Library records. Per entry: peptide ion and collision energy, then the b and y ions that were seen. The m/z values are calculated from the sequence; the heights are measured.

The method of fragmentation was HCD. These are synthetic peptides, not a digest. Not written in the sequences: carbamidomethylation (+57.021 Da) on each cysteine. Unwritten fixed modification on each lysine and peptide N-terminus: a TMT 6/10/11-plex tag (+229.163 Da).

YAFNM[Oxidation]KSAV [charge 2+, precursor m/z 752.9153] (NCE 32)
393.234;999 = b1
464.271;719 = b2
611.339;350 = b3
615.341;320 = b6^2
633.413;320 = y4
658.857;440 = b7^2
694.376;589 = b8^2
725.382;320 = b4
780.449;90 = y5
872.417;60 = b5
894.492;150 = y6
1041.560;160 = y7
1112.597;250 = y8

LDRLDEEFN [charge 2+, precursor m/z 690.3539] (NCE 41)
133.061;310 = y1
280.129;110 = y2
343.254;240 = b1
421.750;999 = b5^2
458.281;370 = b2
486.272;300 = b6^2
550.793;420 = b7^2
614.382;70 = b3
624.327;120 = b8^2
842.493;170 = b5
922.427;130 = y7
971.536;60 = b6
1100.578;110 = b7

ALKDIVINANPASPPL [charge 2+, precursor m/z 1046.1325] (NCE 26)
229.155;90 = y2
326.207;999 = y3
413.239;90 = y4
414.291;20 = b2
581.329;130 = y6
663.431;10 = b8^2
695.372;10 = y7
698.950;50 = b9^2
755.971;300 = b10^2
804.498;50 = b11^2
839.490;20 = y14^2
840.016;280 = b12^2
883.532;689 = b13^2
886.576;30 = b4
932.059;20 = b14^2
999.660;20 = b5
1098.729;40 = b6
1211.813;50 = b7
1325.856;20 = b8
1396.893;40 = b9
1510.936;140 = b10
1679.026;40 = b12
1766.058;160 = b13

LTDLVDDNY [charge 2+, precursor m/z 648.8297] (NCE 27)
182.081;130 = y1
296.124;80 = y2
343.254;20 = b1
411.151;10 = y3
444.302;20 = b2
526.178;20 = y4
559.329;250 = b3
672.413;999 = b4
771.481;959 = b5
886.508;360 = b6
1001.535;430 = b7
1115.578;230 = b8